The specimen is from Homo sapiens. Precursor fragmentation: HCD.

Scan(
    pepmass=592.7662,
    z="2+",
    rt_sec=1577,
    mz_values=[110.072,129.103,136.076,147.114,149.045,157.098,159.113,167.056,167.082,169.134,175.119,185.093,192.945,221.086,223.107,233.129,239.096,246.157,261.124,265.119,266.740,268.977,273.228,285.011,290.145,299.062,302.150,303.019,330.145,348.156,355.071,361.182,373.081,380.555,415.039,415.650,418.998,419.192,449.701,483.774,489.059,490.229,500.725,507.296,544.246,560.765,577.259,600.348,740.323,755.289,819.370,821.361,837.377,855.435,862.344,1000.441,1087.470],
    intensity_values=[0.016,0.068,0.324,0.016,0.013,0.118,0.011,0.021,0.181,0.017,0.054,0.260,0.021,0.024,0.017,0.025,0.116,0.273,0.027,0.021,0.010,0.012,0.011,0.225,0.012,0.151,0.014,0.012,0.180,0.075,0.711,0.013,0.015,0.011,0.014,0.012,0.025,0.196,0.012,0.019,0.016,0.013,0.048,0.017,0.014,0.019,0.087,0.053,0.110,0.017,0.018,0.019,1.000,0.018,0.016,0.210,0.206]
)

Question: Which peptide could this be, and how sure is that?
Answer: PSYPYSEDAR [99%]

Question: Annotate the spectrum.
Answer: 136.076 is immonium Y, 157.098 is a2+, 167.082 is b2-H2O+, 175.119 is y1+, 185.093 is b2+, 233.129 is internal YP-CO, 246.157 is y2+, 261.124 is internal YP, 330.145 is b3-H2O+, 348.156 is b3+, 361.182 is y3+, 419.192 is y7++, 490.229 is y4+, 500.725 is y8++, 577.259 is y5+, 740.323 is y6+, 819.370 is y7-H2O+, 837.377 is y7+, 1000.441 is y8+, 1087.470 is y9+

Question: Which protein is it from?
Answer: Inositol polyphosphate-5-phosphatase A (INPP5A, Q14642), residues 325 to 334.

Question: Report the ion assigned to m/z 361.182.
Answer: The signal at m/z 361.182 corresponds to y3+, namely the last 3 residues (DAR), charge 1+.

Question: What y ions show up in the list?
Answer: y1, y2, y3, y4, y5, y6, y7, y8 and y9.